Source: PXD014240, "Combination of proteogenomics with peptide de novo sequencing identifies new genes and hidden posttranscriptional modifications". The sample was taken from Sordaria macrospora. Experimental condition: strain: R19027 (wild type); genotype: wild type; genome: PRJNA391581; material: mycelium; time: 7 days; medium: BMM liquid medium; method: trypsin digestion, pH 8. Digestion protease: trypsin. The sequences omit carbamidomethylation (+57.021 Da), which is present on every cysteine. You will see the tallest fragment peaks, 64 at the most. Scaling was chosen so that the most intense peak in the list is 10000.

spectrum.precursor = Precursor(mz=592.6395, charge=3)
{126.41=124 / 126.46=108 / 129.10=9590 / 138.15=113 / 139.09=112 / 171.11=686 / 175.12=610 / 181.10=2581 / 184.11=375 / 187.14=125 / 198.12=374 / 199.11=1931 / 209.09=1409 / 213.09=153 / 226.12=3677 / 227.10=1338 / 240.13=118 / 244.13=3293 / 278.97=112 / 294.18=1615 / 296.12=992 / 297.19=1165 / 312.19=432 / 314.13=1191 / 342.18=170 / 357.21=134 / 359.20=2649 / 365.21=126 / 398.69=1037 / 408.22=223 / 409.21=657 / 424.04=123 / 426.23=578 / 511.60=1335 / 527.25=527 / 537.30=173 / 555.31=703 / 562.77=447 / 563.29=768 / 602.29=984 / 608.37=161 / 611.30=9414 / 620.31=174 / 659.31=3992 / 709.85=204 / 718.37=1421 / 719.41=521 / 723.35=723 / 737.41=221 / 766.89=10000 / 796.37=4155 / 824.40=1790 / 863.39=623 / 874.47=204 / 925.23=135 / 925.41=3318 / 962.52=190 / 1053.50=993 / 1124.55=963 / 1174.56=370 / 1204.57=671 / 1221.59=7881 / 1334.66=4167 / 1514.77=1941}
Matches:
1) KDPTLPAKEHGNEPSR (confidence 0.99)
PTMs: none
Theoretical neutral mass: 1774.8962 Da
Error: +0.3 ppm
Share of listed intensity explained: 83%
Bond coverage: 14 of 15
From protein: Uncharacterized protein (SMACR_05766, A0A8S8ZQQ4)
Position in protein: 103-118
Neutral mass: 1774.897 Da
Marked peaks: 171.11 is internal-PT-CO; 175.12 is y1; 181.10 is internal-PT-H2O; 199.11 is internal-PT; 213.09 is internal-DP; 226.12 is b2-H2O; 227.10 is b2-NH3; 244.13 is b2; 294.18 is internal-PTL-H2O; 296.12 is internal-DPT-H2O; 297.19 is internal-PAK; 312.19 is internal-PTL; 314.13 is internal-DPT; 342.18 is y3-NH3; 359.20 is y3; 398.69 is y7^2; 426.23 is internal-PAKE; 511.60 is y14^3; 527.25 is y9^2; 537.30 is b5-H2O; 555.31 is b5; 562.77 is y10^2; 563.29 is internal-PAKEH; 602.29 is y5; 608.37 is internal-PTLPAK; 611.30 is y11^2; 659.31 is y6; 709.85 is y13-NH3^2; 718.37 is y13^2; 766.89 is y14^2; 796.37 is y7; 824.40 is y15^2; 925.41 is y8; 962.52 is b9-H2O; 1053.50 is y9; 1124.55 is y10; 1204.57 is y11-NH3; 1221.59 is y11; 1334.66 is y12; 1514.77 is b14